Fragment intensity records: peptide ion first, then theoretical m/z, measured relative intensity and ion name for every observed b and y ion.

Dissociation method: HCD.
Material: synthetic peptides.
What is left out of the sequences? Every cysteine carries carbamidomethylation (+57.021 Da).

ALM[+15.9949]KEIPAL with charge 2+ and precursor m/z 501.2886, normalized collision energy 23
132.102 30 (y1)
185.128 17 (b2)
203.139 4 (y2)
300.192 89 (y3)
332.164 4 (b3)
351.696 2 (b6++)
400.223 31 (b7++)
409.228 4 (y7++)
413.276 3 (y4)
435.741 30 (b8++)
460.259 2 (b4)
465.770 10 (y8++)
589.301 10 (b5)
670.413 10 (y6)
702.385 100 (b6)
799.438 4 (b7)
817.449 39 (y7)
870.475 48 (b8)

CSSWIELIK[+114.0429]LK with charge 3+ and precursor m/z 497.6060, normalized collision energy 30
147.113 10 (y1)
248.070 14 (b2)
260.197 24 (y2)
308.213 9 (y4++)
335.102 19 (b3)
364.755 4 (y5++)
502.335 100 (y3)
521.181 30 (b4)
615.419 87 (y4)
634.265 22 (b5)
728.503 66 (y5)
763.308 27 (b6)
857.545 40 (y6)
876.392 6 (b7)
970.630 3 (y7)

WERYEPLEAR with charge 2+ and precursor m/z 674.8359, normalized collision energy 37
175.119 44 (y1)
246.156 100 (y2)
316.129 8 (b2)
375.199 4 (y3)
382.672 3 (b5++)
431.198 14 (b6++)
472.230 12 (b3)
487.740 2 (b7++)
517.275 23 (y8++)
552.261 2 (b8++)
581.796 4 (y9++)
585.336 52 (y5)
635.294 4 (b4)
714.378 13 (y6)
764.336 32 (b5)
861.389 3 (b6)
877.441 27 (y7)
974.473 16 (b7)
1103.516 36 (b8)
1174.553 5 (b9)

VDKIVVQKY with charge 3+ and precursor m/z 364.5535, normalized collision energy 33
182.081 24 (y1)
215.103 7 (b2)
310.176 100 (y2)
343.198 28 (b3)
438.235 15 (y3)
456.282 74 (b4)
496.792 4 (y8++)
537.303 34 (y4)
555.350 23 (b5)
636.372 27 (y5)
749.456 16 (y6)

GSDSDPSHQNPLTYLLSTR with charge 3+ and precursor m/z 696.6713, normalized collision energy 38
145.061 10 (b2)
175.119 20 (y1)
260.088 6 (b3)
276.167 6 (y2)
347.120 4 (b4)
363.199 25 (y3)
462.147 6 (b5)
476.283 49 (y4)
513.200 6 (b10++)
559.199 1 (b6)
561.726 7 (b11++)
589.367 34 (y5)
721.891 5 (y12++)
752.430 49 (y6)
783.290 3 (b8)
813.934 5 (y14++)
853.478 100 (y7)
911.349 5 (b9)
966.562 9 (y8)
972.477 1 (y17++)
1025.392 25 (b10)
1063.615 26 (y9)
1177.658 10 (y10)
1235.529 1 (b12)
1305.716 5 (y11)

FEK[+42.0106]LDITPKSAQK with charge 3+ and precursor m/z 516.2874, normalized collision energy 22
147.113 5 (y1)
277.118 17 (b2)
329.698 13 (y6++)
380.222 5 (y7++)
433.241 1 (y4)
436.764 30 (y8++)
445.237 4 (b7++)
447.224 14 (b3)
494.277 8 (y9++)
550.819 35 (y10++)
560.308 3 (b4)
635.872 100 (y11++)
658.388 16 (y6)
675.335 15 (b5)
700.393 25 (y12++)
759.436 2 (y7)
788.419 6 (b6)
889.467 3 (b7)
987.547 1 (y9)

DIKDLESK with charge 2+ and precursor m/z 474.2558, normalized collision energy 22
147.113 4 (y1)
229.118 10 (b2)
234.145 44 (y2)
360.200 27 (y6++)
416.742 100 (y7++)
472.240 8 (b4)
476.271 9 (y4)
585.324 3 (b5)
591.298 20 (y5)
714.367 24 (b6)
719.393 48 (y6)
801.399 3 (b7)

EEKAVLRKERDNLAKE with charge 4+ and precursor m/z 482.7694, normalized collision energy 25
148.060 100 (y1)
490.951 12 (y12+++)
514.630 50 (y13+++)
557.328 75 (y14+++)
594.339 75 (b15+++)
600.343 25 (y15+++)

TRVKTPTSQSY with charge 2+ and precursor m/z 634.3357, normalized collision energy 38
182.081 100 (y1)
258.156 30 (b2)
269.113 74 (y2)
293.687 3 (b5++)
342.214 7 (b6++)
357.224 17 (b3)
392.737 13 (b7++)
397.172 5 (y3)
436.253 23 (b8++)
484.204 4 (y4)
485.319 58 (b4)
500.283 14 (b9++)
543.799 15 (b10++)
586.367 50 (b5)
682.304 19 (y6)
784.468 46 (b7)
871.500 32 (b8)
999.558 28 (b9)
1010.515 4 (y9)
1086.590 4 (b10)

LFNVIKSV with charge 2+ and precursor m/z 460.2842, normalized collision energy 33
118.086 10 (y1)
205.118 16 (y2)
261.160 43 (b2)
333.213 100 (y3)
375.203 29 (b3)
403.742 1 (y7++)
446.297 47 (y4)
474.271 14 (b4)
545.366 15 (y5)
587.355 1 (b5)
659.409 42 (y6)
802.482 2 (b7)
806.477 15 (y7)